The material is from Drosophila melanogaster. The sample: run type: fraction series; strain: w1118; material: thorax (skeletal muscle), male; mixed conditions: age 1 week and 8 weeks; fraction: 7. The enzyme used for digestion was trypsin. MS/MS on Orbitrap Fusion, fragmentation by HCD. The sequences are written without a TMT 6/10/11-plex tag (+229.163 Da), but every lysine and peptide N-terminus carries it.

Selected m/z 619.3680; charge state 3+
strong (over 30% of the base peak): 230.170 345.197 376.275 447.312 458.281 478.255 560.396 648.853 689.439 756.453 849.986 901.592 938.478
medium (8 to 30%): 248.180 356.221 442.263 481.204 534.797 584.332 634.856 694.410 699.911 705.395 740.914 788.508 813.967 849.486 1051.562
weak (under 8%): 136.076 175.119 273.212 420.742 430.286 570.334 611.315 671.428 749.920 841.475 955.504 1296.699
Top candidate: DIPREDIVELAK
Match probability: 99%
Other possibilities: none
PTMs: only the fixed ones
Calculated mass: 1855.0821 Da
Mass error: +0.1 ppm
Cleavages seen: 10 of 11
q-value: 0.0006
From protein: RH14937p (anon-WO0118547.264, Q9VA92)
Residues: 406-417
Taxon: Drosophila melanogaster
Precursor neutral mass: 1855.082 Da
Fragment matches: cleaved tag = 230.170, b1 = 345.197, b4^2+ = 356.221, y1 = 376.275, b5^2+ = 420.742, a2 = 430.286, y2 = 447.312, b2 = 458.281, b6^2+ = 478.255, b7^2+ = 534.797, y3 = 560.396, b8^2+ = 584.332, internal-PREDI = 611.315, b9^2+ = 648.853, y4-18 = 671.428, y4 = 689.439, b4-17 = 694.410, y10^2+ = 699.911, b10^2+ = 705.395, b11^2+ = 740.914, y11^2+ = 756.453, y5 = 788.508, y6 = 901.592, b6-17 = 938.478, b6 = 955.504, b7-17 = 1051.562, b9 = 1296.699